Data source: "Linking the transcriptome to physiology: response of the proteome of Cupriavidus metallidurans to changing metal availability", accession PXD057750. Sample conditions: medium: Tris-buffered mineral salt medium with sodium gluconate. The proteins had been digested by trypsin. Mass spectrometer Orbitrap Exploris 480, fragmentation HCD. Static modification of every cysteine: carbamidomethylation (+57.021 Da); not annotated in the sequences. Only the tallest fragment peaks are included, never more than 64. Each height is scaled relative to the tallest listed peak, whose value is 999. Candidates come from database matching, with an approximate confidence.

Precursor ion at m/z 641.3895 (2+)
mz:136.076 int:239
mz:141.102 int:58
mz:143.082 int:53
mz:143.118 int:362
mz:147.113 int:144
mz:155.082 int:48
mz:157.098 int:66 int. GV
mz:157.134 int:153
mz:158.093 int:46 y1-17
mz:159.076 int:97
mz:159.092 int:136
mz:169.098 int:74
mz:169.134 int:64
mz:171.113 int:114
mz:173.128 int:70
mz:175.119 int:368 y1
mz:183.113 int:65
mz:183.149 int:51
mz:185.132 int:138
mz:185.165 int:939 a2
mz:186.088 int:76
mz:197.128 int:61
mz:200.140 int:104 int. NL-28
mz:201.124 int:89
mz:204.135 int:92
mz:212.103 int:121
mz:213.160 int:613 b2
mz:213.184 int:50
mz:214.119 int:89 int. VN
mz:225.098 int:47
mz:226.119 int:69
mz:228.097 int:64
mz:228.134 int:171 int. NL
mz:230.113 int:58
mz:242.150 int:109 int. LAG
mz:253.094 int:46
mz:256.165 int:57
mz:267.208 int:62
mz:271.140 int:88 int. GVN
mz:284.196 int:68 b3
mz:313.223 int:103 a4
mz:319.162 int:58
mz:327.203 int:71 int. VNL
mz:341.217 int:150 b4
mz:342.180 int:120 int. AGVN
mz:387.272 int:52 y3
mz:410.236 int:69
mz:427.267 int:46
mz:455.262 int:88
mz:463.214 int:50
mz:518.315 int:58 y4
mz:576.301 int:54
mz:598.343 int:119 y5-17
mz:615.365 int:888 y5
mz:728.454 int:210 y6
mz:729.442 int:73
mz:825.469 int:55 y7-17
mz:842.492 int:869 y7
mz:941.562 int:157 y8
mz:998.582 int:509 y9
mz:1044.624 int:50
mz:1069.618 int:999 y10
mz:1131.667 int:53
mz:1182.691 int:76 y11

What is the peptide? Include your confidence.
#1 VLAGVNLPMLVR | 0.99

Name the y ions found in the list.
y1, y3, y4, y5, y6, y7, y8, y9, y10 and y11.